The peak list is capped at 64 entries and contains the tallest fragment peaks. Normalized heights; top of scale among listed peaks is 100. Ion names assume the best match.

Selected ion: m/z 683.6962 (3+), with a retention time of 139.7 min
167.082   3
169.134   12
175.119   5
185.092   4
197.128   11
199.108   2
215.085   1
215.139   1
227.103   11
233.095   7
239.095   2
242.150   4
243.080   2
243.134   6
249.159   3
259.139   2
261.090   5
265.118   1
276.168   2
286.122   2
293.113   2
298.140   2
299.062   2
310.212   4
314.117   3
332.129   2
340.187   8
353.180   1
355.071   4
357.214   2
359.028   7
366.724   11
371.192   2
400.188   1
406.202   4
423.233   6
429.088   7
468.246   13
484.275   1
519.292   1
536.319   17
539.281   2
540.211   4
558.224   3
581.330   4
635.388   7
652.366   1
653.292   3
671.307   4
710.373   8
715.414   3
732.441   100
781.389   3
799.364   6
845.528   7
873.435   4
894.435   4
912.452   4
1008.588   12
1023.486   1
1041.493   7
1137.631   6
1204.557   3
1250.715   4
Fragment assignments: 175.119: y1; 276.168: y2; 423.233: y3; 536.319: y4; 635.388: y5; 732.441: y6; 366.724: y6^2+; 845.528: y7; 1008.588: y8; 1137.631: y9; 1250.715: y10; 261.090: b2; 332.129: b3; 558.224: b5; 671.307: b6; 799.364: b7; 912.452: b8; 1041.493: b9; 1204.557: b10; 259.139: y2-NH3; 519.292: y4-NH3; 715.414: y6-NH3; 243.080: b2-H2O; 314.117: b3-H2O; 540.211: b5-H2O; 653.292: b6-H2O; 894.435: b8-H2O; 1023.486: b9-H2O; 233.095: a2; 169.134: PV-CO internal; 197.128: PV internal; 199.108: PE-CO internal; 215.139: EL-CO internal; 227.103: PE internal; 242.150: LQ internal; 243.134: EL internal; 265.118: EY-CO internal; 293.113: EY internal; 298.140: APE internal; 310.212: IPV internal; 340.187: PEL internal; 353.180: ELQ-H2O internal; 371.192: ELQ internal; 468.246: PELQ internal; 484.275: ELQL internal; 581.330: PELQL internal; 710.373: PELQLE internal
Interpretation: EMAPELQLEYIPVIFTR
P(correct): 0.99
Other possibilities: none
Modified residues: none
Chemical formula: C95H149N21O27S
Calculated monoisotopic mass: 2048.0652 Da
Mass error: +0.7 ppm
Source protein: Uncharacterized protein (LtaPh_3028000, A0A640KTM2)
Location: 10-26
Organism: Leishmania tarentolae
Observed mass: 2048.067 Da
Residues whose order the peaks leave open: E1-M2, P4-E5

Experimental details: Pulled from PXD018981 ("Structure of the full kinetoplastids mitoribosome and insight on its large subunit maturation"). The study's record names Leishmania tarentolae and Trypanosoma cruzi cruzi. The digestion used trypsin. Note that the instrument was Q Exactive.